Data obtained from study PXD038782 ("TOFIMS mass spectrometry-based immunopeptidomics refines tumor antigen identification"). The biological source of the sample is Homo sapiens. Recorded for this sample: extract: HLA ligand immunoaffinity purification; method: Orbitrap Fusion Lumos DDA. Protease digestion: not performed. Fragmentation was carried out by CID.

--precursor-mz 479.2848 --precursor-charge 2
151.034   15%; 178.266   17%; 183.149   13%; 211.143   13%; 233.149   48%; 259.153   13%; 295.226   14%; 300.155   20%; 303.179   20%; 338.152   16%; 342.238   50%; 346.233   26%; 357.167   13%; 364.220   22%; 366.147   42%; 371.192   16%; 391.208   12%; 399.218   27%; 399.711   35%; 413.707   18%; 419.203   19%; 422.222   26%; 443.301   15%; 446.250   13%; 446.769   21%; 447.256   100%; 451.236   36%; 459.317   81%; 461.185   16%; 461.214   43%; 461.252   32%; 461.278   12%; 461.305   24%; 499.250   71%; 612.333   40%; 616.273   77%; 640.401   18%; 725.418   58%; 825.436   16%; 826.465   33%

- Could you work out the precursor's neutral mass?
  Applying (m/z − 1.00728) × 2 yields 956.555 Da.

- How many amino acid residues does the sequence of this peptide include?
  Number of residues: 9.

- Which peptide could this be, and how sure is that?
  DALAQLLTL
Match confidence: 0.99
Alternatives: -

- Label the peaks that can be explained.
  m/z 233.149: y2 +TL
m/z 346.233: y3 +L
m/z 459.317: y4 +L
m/z 300.155: b3 +DAL
m/z 371.192: b4 +A
m/z 499.250: b5 +Q
m/z 612.333: b6 +L
m/z 725.418: b7 +L
m/z 826.465: b8 +T
m/z 640.401: y6-H2O

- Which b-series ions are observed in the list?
  b3, b4, b5, b6, b7 and b8.